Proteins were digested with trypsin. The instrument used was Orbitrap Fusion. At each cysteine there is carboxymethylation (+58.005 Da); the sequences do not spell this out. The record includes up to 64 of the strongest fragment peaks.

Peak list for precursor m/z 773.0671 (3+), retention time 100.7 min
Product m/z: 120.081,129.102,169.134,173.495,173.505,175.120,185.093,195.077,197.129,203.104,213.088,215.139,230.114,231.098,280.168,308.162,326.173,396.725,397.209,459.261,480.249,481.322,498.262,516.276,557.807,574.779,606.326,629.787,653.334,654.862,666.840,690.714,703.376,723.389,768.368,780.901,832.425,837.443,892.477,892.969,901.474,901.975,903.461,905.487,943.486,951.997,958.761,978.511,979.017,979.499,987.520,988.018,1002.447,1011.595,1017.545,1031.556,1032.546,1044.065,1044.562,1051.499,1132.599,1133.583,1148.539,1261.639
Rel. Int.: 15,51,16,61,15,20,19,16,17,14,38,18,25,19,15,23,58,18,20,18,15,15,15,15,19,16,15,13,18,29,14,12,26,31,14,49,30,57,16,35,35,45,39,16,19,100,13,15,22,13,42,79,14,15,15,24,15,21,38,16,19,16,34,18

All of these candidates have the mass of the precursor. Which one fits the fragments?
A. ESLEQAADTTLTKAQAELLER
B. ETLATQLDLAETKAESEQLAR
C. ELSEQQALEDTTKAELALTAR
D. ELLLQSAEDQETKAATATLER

Candidate B: ETLATQLDLAETKAESEQLAR. Ion types: b and y; matched: 1 for A, 17 for B, 1 for C and 1 for D.

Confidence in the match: confident, 99%
Interpreted peaks: 175.120 [y1 +R]; 703.376 [y6]; 832.425 [y7 +E]; 903.461 [y8 +A]; 1031.556 [y9 +K]; 1132.599 [y10 +T]; 1261.639 [y11 +E]; 666.840 [y12²⁺ +A]; 723.389 [y13²⁺ +L]; 780.901 [y14²⁺ +D]; 837.443 [y15²⁺ +L]; 901.474 [y16²⁺ +Q]; 951.997 [y17²⁺ +T]; 987.520 [y18²⁺ +A]; 1044.065 [y19²⁺ +L]; 231.098 [b2 +ET]; 516.276 [b5 +LAT]; 557.807 [y10-H2O²⁺]; 892.477 [y16-H2O²⁺]; 892.969 [y16-NH3²⁺]; 943.486 [y17-NH3²⁺]; 978.511 [y18-H2O²⁺]; 979.017 [y18-NH3²⁺]; 213.088 [b2-H2O]; 326.173 [b3-H2O]; 397.209 [b4-H2O]; 498.262 [b5-H2O]; 203.104 [a2]; 197.129 [internal TL-H2O]; 215.139 [internal TL]; 230.114 [internal TQ]; 901.975 [y16²⁺ isotope]; 988.018 [y18²⁺ isotope]; 1044.562 [y19²⁺ isotope]